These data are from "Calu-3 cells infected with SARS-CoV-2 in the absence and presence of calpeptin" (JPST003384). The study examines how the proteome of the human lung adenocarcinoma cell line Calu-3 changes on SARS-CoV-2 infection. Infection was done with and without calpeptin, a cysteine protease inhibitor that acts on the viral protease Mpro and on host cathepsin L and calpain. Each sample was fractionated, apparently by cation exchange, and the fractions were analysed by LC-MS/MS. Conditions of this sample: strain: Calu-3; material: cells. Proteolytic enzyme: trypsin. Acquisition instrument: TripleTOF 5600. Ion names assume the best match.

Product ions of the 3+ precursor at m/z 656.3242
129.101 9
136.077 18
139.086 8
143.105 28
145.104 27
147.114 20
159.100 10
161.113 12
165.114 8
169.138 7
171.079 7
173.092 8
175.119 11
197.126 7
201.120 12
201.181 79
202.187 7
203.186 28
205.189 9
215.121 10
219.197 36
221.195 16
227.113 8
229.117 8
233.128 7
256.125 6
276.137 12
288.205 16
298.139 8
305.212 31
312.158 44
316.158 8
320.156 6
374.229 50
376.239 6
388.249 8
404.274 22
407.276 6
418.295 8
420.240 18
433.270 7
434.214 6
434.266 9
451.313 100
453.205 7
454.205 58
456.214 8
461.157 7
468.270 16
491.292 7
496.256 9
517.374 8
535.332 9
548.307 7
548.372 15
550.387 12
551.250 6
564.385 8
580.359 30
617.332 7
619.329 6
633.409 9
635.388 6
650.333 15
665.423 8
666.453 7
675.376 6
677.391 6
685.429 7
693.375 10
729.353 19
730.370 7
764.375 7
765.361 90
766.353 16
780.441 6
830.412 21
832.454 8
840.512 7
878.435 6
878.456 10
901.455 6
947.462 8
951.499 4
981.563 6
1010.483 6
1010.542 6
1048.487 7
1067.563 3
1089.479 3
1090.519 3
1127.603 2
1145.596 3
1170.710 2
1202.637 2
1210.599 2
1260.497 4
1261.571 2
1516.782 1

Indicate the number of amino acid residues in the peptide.
12 residues.

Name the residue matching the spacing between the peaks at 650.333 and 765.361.
gap=115.028; residue=aspartate (D); residue mass=115.027

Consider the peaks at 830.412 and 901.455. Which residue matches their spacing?
The difference is 71.043, which corresponds to alanine (A), residue mass 71.037.

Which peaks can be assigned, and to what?
451.313 [y1 +K(itraq8)], 580.359 [y2 +E], 729.353 [y3 +C(mmts)], 830.412 [y4 +T], 901.455 [y5 +A], 454.205 [b1 +(itraq8)-C(mmts)], 650.333 [b3 +PV], 765.361 [b4 +D], 878.435 [b5 +L], 947.462 [b6-H2O], 305.212 [intact tag]

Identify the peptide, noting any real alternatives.
(itraq8)-C(mmts)PVDLSTATC(mmts)EK(itraq8)
ID confidence: 0.99

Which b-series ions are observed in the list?
b1, b3, b4 and b5.

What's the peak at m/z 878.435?
The identity of the m/z 878.435 peak is b5: the first 5 residues (CPVDL), charge 1+.

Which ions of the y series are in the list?
y1, y2, y3, y4 and y5.

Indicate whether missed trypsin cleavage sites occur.
The peptide contains none.